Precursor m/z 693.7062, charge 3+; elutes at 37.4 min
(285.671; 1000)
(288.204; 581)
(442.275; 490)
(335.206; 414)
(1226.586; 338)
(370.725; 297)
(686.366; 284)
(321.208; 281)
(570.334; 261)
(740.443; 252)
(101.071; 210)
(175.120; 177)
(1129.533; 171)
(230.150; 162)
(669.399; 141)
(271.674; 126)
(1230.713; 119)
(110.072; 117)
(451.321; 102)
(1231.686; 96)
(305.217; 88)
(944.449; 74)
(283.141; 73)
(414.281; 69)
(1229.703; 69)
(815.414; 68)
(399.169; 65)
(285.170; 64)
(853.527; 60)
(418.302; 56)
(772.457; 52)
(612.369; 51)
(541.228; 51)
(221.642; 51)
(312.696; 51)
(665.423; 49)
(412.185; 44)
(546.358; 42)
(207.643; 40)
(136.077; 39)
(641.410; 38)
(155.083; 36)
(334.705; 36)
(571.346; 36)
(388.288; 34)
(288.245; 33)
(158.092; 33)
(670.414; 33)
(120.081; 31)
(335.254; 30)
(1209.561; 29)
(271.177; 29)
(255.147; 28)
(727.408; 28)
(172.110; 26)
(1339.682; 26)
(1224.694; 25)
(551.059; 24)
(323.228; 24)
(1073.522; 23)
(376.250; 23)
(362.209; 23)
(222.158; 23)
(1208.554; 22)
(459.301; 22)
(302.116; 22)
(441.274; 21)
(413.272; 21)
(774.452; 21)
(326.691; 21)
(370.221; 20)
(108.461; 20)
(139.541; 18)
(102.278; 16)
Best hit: [TMTpro]-HQVALPGQEEPWDIR
Confidence: 0.99
Runners-up: none in contention
Calculated monoisotopic mass: 2078.0870 Da | Explained intensity: 73% | Backbone bonds with an ion: 11 of 14 | Source protein: Ubiquitin-related modifier 1 (Urm1, Q9D2P4) | Protein's organism: Mus musculus | Residues whose order the peaks leave open: G7-Q8, P11-D13
Peaks accounted for:
ion	m/z
Q immonium	101.071
H immonium	110.072
internal PG	155.083
y1-NH3	158.092
y1	175.120
b1^2+	221.642
y2-NH3	271.177
internal PGQ	283.141
b2^2+	285.671
y2	288.204
internal WD	302.116
tag ion	305.217
b3-NH3^2+	326.691
b3^2+	335.206
b4-NH3^2+	362.209
b4^2+	370.725
internal PWD	399.169
internal PGQE	412.185
a1	414.281
b1	442.275
internal PGQEE	541.228
b2	570.334
a3	641.410
b3	669.399
y5	686.366
b4	740.443
y6	815.414
b5	853.527
y7	944.449
y9	1129.533
y10-NH3	1209.561
y10	1226.586
y11	1339.682

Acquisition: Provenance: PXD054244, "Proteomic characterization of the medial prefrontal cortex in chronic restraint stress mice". Taxon: Mus musculus. The sample: material: medial prefrontal cortex. Protein digestion was performed with trypsin. Spectra were acquired on Orbitrap Fusion Lumos.